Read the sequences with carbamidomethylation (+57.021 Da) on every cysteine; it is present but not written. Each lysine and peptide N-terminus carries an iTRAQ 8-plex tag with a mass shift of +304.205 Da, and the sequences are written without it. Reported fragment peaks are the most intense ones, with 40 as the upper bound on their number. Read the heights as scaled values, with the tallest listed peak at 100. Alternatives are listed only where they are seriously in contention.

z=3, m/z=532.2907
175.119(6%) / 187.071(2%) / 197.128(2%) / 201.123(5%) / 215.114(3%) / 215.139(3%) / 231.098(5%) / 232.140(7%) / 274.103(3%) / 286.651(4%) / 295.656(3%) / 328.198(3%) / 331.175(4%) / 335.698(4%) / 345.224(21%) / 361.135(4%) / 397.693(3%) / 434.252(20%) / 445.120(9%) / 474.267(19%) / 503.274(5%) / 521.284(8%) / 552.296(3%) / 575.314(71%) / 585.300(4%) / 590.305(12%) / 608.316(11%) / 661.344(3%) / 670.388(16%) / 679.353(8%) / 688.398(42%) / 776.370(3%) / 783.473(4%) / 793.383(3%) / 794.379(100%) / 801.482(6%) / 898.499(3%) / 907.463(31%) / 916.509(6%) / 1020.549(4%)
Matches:
  ESSADILTEIGR | almost certain
Mods: only the fixed ones; Elemental formula: C60[13C]7H115N18[15N]O25; Monoisotopic mass: 1593.8517 Da; Share of listed intensity explained: 92%
Marked peaks: y1 at 175.119, AD internal at 187.071, LT-H2O internal at 197.128, y2-NH3 at 215.114, LT internal at 215.139, TE internal at 231.098, y2 at 232.140, SAD internal at 274.103, y3-NH3 at 328.198, y6-H2O(2+) at 335.698, y3 at 345.224, SSAD internal at 361.135, b1 at 434.252, y4 at 474.267, b2-H2O at 503.274, b2 at 521.284, y5 at 575.314, b3-H2O at 590.305, b3 at 608.316, b4-H2O at 661.344, y6-H2O at 670.388, b4 at 679.353, y6 at 688.398, b5-H2O at 776.370, y7-H2O at 783.473, b5 at 794.379, y7 at 801.482, y8-H2O at 898.499, b6 at 907.463, y8 at 916.509, b7 at 1020.549

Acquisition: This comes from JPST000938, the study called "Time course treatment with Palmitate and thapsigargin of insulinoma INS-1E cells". The sample was obtained from Rattus rattus. Conditions of this sample: material: INS-1E insulinoma cells; strain: INS-1E. For digestion, trypsin was used. Data were collected with HCD fragmentation on LTQ Orbitrap Velos.